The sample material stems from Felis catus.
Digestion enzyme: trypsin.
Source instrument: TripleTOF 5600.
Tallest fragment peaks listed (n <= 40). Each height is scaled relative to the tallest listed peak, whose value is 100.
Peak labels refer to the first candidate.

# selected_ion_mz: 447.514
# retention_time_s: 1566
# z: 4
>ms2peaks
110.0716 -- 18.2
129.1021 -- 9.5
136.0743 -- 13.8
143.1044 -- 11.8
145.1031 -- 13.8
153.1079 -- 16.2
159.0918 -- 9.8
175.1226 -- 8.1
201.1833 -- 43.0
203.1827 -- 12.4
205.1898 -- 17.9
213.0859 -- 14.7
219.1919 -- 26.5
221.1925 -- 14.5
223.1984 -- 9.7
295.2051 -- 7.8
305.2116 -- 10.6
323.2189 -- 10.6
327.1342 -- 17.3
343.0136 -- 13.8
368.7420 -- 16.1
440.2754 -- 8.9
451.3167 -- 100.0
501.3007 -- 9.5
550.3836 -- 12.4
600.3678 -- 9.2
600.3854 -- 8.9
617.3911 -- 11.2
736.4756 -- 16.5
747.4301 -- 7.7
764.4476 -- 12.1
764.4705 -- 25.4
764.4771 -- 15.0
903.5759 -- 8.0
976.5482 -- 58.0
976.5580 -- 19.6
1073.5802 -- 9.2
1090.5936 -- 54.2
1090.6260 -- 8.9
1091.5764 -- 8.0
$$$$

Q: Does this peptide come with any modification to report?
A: Yes, it bears an iTRAQ 8-plex tag on the N-terminus and an iTRAQ 8-plex tag on K10.

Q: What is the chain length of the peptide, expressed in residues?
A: Its length is 10 residues.

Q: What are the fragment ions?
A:
451.32,y1
976.55,b6
1090.59,b7
764.47,b4
736.48,a4
550.38,y2
305.21,tag ion

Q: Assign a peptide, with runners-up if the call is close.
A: [iTRAQ8plex]-RGVFPDNFVK[iTRAQ8plex]
Probability correct: 99%

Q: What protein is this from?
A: SH3 domain-containing protein (SH3KBP1, A0ABI7VY05), residues 340 to 349.

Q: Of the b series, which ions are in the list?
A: b4, b6 and b7.

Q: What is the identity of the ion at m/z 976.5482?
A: The identity of the m/z 976.5482 peak is b6: the first 6 residues (RGVFPD), charge 1+.

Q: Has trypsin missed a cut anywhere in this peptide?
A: After R1; 1 in total.